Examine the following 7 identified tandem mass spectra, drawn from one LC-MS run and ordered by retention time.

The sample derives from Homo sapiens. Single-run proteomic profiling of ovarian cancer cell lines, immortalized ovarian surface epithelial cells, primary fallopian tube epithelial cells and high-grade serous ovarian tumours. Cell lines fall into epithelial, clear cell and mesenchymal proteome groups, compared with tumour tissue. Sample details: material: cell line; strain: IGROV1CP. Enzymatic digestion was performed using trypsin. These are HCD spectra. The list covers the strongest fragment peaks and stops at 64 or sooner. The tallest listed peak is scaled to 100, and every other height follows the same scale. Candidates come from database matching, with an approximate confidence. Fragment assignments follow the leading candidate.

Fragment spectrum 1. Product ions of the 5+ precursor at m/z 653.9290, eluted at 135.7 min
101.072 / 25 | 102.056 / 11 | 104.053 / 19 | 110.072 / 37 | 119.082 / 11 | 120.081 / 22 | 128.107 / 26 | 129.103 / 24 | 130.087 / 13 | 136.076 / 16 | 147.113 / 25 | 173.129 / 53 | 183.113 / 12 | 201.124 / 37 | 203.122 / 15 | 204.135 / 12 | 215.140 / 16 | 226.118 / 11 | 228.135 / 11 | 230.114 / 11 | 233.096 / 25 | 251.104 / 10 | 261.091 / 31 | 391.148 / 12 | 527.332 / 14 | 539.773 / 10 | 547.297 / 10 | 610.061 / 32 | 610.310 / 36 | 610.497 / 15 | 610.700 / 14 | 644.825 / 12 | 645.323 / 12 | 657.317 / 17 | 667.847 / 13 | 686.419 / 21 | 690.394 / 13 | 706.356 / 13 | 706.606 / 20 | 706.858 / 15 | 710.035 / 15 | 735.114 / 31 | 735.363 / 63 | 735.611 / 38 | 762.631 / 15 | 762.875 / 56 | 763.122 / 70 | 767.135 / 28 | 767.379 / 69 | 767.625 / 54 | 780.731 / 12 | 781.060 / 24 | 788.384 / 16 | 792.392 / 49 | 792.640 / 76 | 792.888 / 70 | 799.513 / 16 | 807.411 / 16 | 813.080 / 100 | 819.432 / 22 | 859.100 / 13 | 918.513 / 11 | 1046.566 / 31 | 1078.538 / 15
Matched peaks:
m/z 147.11: y1
m/z 204.14: y2
m/z 667.85: y12++
m/z 710.04: y19+++
m/z 780.73: y21+++
m/z 813.08: y22+++
m/z 201.12: b2
m/z 129.10: y1-H2O
m/z 130.09: y1-NH3
m/z 183.11: b2-H2O
m/z 173.13: a2
m/z 101.07: imm Q
m/z 110.07: imm H
m/z 120.08: imm F
m/z 781.06: y21+++ iso1
Assignment: VTQDFTHPPDQSPLRPDAANRDFLSQQGK
Confidence: good
Lower-ranked matches: -
Bonds covered: 7 of 28
Residues whose order the peaks leave open: V1-T2, Q3-H7, P9-D10, Q11-D17, A18-Q27

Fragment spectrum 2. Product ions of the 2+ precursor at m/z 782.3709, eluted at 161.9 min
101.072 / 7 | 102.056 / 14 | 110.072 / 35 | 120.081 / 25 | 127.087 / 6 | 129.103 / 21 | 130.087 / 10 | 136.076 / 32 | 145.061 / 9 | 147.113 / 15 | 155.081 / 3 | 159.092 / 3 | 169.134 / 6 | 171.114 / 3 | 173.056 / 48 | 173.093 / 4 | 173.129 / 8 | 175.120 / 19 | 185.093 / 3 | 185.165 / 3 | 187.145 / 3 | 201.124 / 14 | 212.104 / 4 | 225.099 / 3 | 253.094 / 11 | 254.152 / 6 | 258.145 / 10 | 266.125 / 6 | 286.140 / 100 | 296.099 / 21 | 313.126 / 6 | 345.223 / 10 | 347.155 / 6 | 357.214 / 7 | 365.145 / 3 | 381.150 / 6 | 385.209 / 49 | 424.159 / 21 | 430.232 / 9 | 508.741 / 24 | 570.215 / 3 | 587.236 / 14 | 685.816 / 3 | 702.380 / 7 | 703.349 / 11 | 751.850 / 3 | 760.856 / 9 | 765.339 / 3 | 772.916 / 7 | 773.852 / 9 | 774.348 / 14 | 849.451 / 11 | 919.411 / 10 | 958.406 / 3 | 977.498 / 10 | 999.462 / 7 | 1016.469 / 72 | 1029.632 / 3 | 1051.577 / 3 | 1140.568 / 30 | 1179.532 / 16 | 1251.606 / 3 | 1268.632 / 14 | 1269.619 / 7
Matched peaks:
m/z 147.11: y1
m/z 430.23: y4
m/z 919.41: y8
m/z 1016.47: y9
m/z 508.74: y9++
m/z 1179.53: y10
m/z 173.06: b1
m/z 286.14: b2
m/z 385.21: b3
m/z 129.10: y1-H2O
m/z 130.09: y1-NH3
m/z 145.06: a1
m/z 258.15: a2
m/z 357.21: a3
m/z 773.85: precursor-NH3++
m/z 212.10: NP internal
m/z 102.06: imm E
m/z 136.08: imm Y
m/z 774.35: precursor-NH3++ iso1
Assignment: (+43.01)-ELVYPPDYNPEGK
Confidence: firm
Lower-ranked matches: -
Bonds covered: 7 of 12
Residues whose order the peaks leave open: P6-N9, P10-G12

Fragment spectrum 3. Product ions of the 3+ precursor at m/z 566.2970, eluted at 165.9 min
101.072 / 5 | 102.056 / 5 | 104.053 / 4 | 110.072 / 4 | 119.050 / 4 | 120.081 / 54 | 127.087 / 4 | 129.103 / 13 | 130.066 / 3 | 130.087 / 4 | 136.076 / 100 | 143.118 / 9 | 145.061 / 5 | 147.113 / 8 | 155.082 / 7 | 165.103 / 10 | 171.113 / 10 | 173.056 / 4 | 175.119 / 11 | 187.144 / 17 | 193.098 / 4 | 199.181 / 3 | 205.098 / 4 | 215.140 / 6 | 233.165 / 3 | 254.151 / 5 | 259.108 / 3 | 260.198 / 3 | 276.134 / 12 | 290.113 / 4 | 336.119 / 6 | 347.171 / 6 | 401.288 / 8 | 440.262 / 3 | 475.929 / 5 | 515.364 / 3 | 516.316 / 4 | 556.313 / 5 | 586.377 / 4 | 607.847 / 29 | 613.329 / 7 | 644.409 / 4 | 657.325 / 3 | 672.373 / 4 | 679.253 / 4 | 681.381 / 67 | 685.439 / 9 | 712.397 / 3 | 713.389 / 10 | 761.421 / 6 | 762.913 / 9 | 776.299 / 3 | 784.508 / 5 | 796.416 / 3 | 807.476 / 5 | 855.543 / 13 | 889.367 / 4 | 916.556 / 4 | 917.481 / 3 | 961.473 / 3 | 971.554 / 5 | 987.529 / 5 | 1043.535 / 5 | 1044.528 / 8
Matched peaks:
m/z 175.12: y1
m/z 401.29: y3
m/z 516.32: y4
m/z 761.42: y7
m/z 971.55: y9
m/z 607.85: y11++
m/z 681.38: y12++
m/z 762.91: y13++
m/z 173.06: b2
m/z 336.12: b3
m/z 672.37: y12-H2O++
m/z 145.06: a2
m/z 143.12: IG-CO internal
m/z 171.11: IG internal
m/z 120.08: imm F
m/z 136.08: imm Y
Assignment: DGYFSRPIGSTDLLR
Confidence: firm
Lower-ranked matches: -
Bonds covered: 8 of 14
Residues whose order the peaks leave open: D1-G2, S5-R6, P7-I8, G9-T11

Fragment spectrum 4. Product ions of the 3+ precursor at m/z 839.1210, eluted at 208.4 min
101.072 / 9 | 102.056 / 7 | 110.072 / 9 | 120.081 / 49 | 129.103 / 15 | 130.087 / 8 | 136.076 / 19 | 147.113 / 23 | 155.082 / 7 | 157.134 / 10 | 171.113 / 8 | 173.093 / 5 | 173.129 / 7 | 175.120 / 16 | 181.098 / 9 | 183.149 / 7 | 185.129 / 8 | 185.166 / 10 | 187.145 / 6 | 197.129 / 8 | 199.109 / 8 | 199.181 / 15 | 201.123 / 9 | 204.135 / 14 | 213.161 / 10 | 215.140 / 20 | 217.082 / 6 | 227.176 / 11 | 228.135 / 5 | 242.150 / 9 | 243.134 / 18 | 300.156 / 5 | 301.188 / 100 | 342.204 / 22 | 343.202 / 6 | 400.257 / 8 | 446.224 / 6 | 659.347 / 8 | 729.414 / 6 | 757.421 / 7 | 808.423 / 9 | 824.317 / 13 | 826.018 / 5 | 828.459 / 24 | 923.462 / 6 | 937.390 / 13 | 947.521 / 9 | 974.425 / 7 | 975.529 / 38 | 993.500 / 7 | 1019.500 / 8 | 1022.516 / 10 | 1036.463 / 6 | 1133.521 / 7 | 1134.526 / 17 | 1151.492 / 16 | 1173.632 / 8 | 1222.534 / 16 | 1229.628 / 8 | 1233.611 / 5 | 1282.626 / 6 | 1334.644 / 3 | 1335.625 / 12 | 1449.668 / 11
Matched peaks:
m/z 147.11: y1
m/z 204.14: y2
m/z 301.19: y3
m/z 400.26: y4
m/z 729.41: y7
m/z 757.42: b7
m/z 828.46: b8
m/z 975.53: b9
m/z 1173.63: b11
m/z 129.10: y1-H2O
m/z 130.09: y1-NH3
m/z 993.50: b19-NH3++
m/z 342.20: ELV internal
m/z 101.07: imm Q
m/z 102.06: imm E
m/z 120.08: imm F
Assignment: LRADVTTAFPTLGTDQVSELVPGK
Confidence: good
Lower-ranked matches: -
Bonds covered: 9 of 23
Residues whose order the peaks leave open: L1-T7, P10-T11, L12-V17, S18-L20

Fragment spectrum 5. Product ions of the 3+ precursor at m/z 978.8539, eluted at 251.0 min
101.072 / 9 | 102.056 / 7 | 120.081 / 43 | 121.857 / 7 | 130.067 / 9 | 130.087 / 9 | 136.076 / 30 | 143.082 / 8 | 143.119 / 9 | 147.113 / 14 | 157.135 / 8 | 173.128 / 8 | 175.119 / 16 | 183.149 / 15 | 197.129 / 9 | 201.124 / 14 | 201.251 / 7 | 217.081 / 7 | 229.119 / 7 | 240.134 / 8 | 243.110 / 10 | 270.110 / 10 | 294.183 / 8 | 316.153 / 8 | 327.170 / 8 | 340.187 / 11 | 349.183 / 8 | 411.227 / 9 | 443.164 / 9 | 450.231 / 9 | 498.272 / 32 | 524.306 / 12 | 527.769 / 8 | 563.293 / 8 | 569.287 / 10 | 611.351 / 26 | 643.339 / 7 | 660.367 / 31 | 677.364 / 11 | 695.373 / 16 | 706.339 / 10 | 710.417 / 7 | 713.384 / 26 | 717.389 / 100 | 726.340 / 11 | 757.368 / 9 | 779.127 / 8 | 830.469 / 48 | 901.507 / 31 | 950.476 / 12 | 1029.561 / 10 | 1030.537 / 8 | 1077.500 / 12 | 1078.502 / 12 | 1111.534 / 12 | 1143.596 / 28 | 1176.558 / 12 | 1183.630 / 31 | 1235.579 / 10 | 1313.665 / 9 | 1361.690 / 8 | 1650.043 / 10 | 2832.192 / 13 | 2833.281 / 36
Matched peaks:
m/z 175.12: y1
m/z 349.18: y3
m/z 450.23: y4
m/z 660.37: y6
m/z 717.39: y7
m/z 830.47: y8
m/z 901.51: y9
m/z 1029.56: y10
m/z 1143.60: y11
m/z 643.34: y6-NH3
m/z 950.48: y19-H2O++
m/z 240.13: b3-H2O
m/z 143.12: a2
m/z 316.15: SVE internal
m/z 101.07: imm Q
m/z 102.06: imm E
m/z 120.08: imm F
Assignment: AVSVESLLAFSGLSADMLNQAIGPLTSSR
Confidence: good
Lower-ranked matches: -
Bonds covered: 9 of 28
Residues whose order the peaks leave open: A1-L18, P24-L25

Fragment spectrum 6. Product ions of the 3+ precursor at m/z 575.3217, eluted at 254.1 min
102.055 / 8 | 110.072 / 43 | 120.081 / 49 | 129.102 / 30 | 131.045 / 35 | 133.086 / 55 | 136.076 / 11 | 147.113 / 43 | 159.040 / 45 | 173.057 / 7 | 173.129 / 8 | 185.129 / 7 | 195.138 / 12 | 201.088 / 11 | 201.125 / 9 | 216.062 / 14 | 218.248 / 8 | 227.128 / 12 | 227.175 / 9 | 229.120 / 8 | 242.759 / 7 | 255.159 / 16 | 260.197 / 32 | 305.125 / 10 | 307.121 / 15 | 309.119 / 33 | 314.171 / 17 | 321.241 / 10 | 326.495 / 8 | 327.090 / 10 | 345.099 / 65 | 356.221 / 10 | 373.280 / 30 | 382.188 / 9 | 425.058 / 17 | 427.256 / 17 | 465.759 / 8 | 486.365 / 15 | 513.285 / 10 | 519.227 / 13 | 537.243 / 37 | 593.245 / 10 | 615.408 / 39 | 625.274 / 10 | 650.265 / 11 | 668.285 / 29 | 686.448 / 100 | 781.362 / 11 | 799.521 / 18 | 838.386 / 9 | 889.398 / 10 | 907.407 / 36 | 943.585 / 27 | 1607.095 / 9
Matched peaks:
m/z 147.11: y1
m/z 260.20: y2
m/z 373.28: y3
m/z 486.37: y4
m/z 615.41: y5
m/z 686.45: y6
m/z 799.52: y7
m/z 943.59: y9
m/z 159.04: b1
m/z 216.06: b2
m/z 537.24: b5
m/z 668.29: b6
m/z 781.36: b7
m/z 838.39: b8
m/z 129.10: y1-H2O
m/z 519.23: b5-H2O
m/z 650.27: b6-H2O
m/z 907.41: b9-H2O
m/z 131.05: a1
m/z 173.13: SL-CO internal
m/z 185.13: AL internal
m/z 201.09: AE internal
m/z 201.13: SL internal
m/z 227.18: IL internal
m/z 314.17: LAE internal
m/z 356.22: EIL internal
m/z 382.19: LHM internal
m/z 427.26: LAEI internal
m/z 102.06: imm E
m/z 110.07: imm H
Assignment: (+43.01)-DGALHMIGSLAEILLK
Confidence: firm
Lower-ranked matches: -
Bonds covered: 13 of 15
Residues whose order the peaks leave open: A3-H5

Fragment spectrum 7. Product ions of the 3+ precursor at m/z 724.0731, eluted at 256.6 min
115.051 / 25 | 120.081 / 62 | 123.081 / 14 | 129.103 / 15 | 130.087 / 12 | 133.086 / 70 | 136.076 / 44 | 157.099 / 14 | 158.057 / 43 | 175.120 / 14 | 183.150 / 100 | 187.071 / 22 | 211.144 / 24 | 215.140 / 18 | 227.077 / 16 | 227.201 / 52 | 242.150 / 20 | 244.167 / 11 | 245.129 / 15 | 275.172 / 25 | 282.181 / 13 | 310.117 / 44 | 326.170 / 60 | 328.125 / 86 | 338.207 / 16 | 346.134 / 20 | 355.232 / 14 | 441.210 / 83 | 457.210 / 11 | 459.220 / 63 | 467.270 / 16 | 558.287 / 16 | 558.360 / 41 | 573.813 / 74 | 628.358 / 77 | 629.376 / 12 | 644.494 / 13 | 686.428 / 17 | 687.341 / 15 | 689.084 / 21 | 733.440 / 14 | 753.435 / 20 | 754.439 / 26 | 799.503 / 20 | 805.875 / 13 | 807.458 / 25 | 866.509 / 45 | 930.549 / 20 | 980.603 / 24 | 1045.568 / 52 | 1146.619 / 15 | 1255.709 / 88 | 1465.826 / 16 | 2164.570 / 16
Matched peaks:
m/z 275.17: y3
m/z 558.36: y6
m/z 686.43: y7
m/z 799.50: y8
m/z 930.55: y9
m/z 1045.57: y10
m/z 1255.71: y12
m/z 628.36: y12++
m/z 1465.83: y14
m/z 733.44: y14++
m/z 158.06: b1
m/z 346.13: b3
m/z 459.22: b4
m/z 558.29: b5
m/z 129.10: y1-H2O
m/z 130.09: y1-NH3
m/z 227.08: b2-H2O
m/z 328.13: b3-H2O
m/z 441.21: b4-H2O
m/z 687.34: b6-H2O
m/z 183.15: PL-CO internal
m/z 211.14: PL internal
m/z 215.14: TI internal
m/z 242.15: LQ internal
m/z 245.13: FP internal
m/z 326.17: PID internal
m/z 355.23: IIGA internal
m/z 457.21: PIDM internal
m/z 120.08: imm F
Assignment: (+43.01)-NSTIVFPLPIDMLQGIIGAK
Confidence: firm
Lower-ranked matches: -
Bonds covered: 12 of 19
Residues whose order the peaks leave open: S2-T3, P7-L8, P9-I10, G15-I17, G18-K20